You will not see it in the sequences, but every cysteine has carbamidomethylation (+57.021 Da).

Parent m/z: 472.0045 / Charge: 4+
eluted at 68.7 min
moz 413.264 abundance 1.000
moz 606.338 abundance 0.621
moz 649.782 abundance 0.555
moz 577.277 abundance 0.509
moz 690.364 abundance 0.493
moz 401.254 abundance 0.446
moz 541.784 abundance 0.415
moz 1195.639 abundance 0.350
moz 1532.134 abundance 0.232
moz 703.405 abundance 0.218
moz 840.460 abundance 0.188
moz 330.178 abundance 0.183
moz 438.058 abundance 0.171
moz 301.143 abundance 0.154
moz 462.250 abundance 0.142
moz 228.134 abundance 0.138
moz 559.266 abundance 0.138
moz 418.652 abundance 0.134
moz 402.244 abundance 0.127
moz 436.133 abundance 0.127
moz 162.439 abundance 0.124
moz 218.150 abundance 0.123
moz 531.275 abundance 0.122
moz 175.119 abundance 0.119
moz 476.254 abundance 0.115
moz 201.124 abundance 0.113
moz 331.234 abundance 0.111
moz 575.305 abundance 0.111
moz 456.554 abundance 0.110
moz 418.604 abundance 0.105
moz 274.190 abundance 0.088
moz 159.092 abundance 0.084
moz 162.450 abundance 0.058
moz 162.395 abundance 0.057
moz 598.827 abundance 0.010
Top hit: KWFDLINQHKEDLAK, probability 0.99
Molecular formula: C87H133N23O24
Share of listed intensity explained: 40%
Bonds covered: 9 of 14
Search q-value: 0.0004
Observed mass: 1883.989 Da
Residues whose order the peaks leave open: K1-F3, N7-Q8, E11-D12, A14-K15
Ions assigned:
y2	218.150
y3	331.234
y5	575.305
y6	703.405
y7	840.460
y9^2+	541.784
y10	1195.639
b3	462.250
b4	577.277
b5	690.364
y2-NH3	201.124
y8-NH3^2+	476.254
b4-H2O	559.266
immonium W	159.092

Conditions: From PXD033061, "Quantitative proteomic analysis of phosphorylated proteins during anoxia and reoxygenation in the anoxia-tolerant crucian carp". Organism: Carassius carassius. Enzyme: trypsin. Recorded on Q Exactive.